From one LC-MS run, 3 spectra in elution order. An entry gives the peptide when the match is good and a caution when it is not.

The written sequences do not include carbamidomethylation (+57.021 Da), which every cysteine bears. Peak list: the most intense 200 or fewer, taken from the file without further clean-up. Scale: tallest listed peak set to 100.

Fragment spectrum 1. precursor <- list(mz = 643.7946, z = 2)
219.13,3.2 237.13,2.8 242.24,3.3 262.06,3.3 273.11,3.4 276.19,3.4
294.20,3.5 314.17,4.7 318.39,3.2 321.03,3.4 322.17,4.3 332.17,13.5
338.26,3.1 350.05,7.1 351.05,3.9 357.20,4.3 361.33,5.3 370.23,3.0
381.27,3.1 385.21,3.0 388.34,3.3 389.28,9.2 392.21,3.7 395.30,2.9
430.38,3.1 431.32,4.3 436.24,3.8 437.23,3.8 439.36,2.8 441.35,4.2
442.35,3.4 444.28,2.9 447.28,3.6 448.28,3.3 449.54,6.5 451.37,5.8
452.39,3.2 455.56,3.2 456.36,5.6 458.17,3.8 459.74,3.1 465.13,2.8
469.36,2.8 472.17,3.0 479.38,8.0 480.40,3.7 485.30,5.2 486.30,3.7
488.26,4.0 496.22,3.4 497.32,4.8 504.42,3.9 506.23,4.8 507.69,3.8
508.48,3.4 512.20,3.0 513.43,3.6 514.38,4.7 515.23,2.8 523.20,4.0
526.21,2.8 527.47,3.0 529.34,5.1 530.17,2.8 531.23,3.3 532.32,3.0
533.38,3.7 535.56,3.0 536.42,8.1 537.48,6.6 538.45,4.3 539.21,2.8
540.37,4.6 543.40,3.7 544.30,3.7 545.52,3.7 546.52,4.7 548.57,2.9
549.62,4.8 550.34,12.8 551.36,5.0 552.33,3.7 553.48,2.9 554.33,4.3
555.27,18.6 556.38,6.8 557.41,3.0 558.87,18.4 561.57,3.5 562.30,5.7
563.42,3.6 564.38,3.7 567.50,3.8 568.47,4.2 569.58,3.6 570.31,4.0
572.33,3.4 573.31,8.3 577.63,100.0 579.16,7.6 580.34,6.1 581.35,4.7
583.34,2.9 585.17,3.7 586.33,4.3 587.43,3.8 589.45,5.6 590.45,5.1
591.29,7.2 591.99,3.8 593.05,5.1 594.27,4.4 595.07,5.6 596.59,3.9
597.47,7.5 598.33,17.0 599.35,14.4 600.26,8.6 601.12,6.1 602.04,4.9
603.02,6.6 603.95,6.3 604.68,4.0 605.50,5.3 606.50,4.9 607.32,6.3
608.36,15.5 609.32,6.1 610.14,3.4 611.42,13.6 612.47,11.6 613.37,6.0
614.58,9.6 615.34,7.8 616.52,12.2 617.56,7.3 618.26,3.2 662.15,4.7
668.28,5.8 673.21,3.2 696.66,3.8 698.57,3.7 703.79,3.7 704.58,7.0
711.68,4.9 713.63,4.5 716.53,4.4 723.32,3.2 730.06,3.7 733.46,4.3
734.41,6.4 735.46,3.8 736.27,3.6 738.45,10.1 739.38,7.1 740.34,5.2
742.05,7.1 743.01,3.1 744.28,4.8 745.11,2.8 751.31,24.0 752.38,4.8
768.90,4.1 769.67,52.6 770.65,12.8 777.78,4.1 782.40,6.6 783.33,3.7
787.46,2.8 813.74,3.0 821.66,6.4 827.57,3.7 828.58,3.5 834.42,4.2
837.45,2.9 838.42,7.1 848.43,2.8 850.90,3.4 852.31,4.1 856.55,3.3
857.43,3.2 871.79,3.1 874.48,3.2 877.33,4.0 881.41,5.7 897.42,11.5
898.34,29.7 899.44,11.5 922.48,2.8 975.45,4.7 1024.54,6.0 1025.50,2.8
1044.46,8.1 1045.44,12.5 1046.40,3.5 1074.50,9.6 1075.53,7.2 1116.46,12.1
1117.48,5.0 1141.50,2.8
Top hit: AVAFFNSNCEK, 90%
Monoisotopic mass: 1285.5761 Da
Taxon: Trypanosoma cruzi
Order not shown by the fragments: N6-S7, E10-K11
Fragment ions:
y7: 898.34
y6: 751.31
y9^2: 558.87
y10^2: 608.36
y4: 550.34
y8: 1045.44
y9: 1116.46
y7 isotope: 899.44
b4: 389.28
b5: 536.42
y4 isotope: 551.36
y9 isotope: 1117.48
y6 isotope: 752.38
b8-NH3: 834.42
y3: 436.24
y8 isotope: 1046.40
y2: 276.19
b3: 242.24

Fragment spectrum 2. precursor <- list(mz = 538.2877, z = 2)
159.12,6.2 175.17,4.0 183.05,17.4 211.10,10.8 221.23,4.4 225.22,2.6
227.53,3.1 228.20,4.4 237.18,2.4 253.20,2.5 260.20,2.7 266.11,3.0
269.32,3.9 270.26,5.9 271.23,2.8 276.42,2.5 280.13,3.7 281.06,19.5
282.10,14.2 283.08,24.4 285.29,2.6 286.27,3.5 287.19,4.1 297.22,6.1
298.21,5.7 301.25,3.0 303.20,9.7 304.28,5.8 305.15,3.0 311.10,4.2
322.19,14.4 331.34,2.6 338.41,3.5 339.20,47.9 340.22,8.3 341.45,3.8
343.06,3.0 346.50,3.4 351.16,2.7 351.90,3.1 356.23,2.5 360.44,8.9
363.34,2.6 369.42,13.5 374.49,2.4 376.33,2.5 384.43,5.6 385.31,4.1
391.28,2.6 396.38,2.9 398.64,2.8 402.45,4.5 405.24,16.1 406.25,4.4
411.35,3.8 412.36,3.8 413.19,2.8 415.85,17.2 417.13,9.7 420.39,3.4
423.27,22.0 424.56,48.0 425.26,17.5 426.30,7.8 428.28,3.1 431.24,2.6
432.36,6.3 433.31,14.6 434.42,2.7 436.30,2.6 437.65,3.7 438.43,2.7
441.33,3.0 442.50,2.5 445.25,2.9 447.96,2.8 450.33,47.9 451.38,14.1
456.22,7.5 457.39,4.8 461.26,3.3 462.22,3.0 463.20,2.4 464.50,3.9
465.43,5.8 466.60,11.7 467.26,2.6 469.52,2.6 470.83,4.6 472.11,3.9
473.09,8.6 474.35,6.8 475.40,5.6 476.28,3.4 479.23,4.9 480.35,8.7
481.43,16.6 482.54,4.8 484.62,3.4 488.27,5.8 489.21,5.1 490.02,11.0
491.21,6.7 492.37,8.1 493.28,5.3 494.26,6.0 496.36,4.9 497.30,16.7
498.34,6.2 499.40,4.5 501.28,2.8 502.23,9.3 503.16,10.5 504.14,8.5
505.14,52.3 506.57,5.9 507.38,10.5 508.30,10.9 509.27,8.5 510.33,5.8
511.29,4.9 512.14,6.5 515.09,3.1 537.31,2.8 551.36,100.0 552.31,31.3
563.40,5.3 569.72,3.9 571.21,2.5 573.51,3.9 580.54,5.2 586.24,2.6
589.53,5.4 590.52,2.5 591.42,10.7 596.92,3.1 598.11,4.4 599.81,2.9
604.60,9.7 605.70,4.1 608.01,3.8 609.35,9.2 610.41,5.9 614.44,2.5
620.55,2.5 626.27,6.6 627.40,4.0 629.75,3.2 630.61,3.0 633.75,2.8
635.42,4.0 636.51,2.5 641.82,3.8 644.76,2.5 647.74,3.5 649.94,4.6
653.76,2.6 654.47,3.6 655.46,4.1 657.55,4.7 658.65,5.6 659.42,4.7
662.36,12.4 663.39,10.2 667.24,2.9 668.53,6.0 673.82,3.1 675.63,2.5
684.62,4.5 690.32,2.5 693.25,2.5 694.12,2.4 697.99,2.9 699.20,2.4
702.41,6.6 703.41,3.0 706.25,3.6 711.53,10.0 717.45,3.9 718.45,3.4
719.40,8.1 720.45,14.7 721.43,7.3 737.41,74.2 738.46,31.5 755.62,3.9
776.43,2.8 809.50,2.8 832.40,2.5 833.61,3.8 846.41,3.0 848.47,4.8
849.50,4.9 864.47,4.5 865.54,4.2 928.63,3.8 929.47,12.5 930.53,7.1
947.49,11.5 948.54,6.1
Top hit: [-17.0265]-QVQWTFRK, 98%
Monoisotopic mass: 1074.5611 Da
Taxon: Trypanosoma cruzi
Order not shown by the fragments: Q1-V2
Fragment ions:
y4: 551.36
y5: 737.41
y3: 450.33
b3: 339.20
y5 isotope: 738.46
y4 isotope: 552.31
a2: 183.05
a4: 497.30
y5-NH3: 720.45
y3-NH3 or y6^2: 433.31
b3-NH3: 322.19
y3 isotope: 451.38
y5^2: 369.42
b7: 929.47
y7-NH3: 947.49
b4-NH3: 508.30
b2: 211.10
y2: 303.20
b5-NH3: 609.35
y5-H2O: 719.40
y5-NH3 isotope: 721.43
b7 isotope: 930.53
b5: 626.27
imm. W: 159.12
y7-NH3 isotope: 948.54

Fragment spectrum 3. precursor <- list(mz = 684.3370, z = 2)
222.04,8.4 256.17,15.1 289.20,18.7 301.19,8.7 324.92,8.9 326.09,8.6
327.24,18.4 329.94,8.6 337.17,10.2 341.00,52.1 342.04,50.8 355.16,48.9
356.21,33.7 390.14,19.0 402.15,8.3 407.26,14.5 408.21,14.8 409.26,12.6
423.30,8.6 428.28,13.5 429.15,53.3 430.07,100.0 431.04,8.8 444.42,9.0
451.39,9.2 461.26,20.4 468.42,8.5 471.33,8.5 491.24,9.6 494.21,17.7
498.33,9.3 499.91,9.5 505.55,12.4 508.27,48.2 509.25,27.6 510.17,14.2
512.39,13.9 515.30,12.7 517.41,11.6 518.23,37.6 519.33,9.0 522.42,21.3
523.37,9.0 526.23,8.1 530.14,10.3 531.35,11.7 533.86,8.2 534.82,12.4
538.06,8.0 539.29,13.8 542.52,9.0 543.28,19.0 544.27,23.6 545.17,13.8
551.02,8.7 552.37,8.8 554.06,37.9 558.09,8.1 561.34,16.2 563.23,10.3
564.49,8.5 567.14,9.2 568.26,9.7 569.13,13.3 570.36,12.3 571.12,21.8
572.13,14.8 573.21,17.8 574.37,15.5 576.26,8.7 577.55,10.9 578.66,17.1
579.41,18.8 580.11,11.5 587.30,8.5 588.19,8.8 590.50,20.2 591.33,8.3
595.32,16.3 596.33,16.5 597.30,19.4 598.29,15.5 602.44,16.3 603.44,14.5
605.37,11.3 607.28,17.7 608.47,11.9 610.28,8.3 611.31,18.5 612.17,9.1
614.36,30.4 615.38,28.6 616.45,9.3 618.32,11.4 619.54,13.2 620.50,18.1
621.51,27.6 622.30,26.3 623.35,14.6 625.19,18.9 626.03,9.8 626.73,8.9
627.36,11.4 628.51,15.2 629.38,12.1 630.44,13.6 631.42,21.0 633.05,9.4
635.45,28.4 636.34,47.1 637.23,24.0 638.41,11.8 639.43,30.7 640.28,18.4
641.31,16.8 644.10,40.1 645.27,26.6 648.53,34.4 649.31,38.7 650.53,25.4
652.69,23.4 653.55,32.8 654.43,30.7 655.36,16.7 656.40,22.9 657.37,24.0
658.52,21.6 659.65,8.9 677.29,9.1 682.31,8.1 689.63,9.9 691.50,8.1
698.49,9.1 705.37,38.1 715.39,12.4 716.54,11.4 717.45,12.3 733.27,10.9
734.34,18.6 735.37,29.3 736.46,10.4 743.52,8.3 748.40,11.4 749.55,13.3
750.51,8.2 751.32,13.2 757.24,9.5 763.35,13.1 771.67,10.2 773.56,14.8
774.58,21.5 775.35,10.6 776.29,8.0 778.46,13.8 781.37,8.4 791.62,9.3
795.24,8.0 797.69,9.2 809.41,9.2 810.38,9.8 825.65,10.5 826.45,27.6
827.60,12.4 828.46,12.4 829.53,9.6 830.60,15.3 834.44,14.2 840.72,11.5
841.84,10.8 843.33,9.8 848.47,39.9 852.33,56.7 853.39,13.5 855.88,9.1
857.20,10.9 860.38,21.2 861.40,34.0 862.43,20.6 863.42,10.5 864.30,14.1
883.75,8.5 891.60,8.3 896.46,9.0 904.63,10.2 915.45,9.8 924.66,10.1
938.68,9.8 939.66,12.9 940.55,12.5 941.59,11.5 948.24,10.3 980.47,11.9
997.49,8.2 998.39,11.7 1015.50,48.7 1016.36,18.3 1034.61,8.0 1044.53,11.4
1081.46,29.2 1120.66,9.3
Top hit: unidentified

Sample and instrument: Species of origin: Trypanosoma cruzi Dm28c. The sample: strain: Dm28c; genotype: wild type. Cleavage enzyme: trypsin. MS used: LTQ Orbitrap XL ETD. Fragment m/z values are accurate only to about 0.5.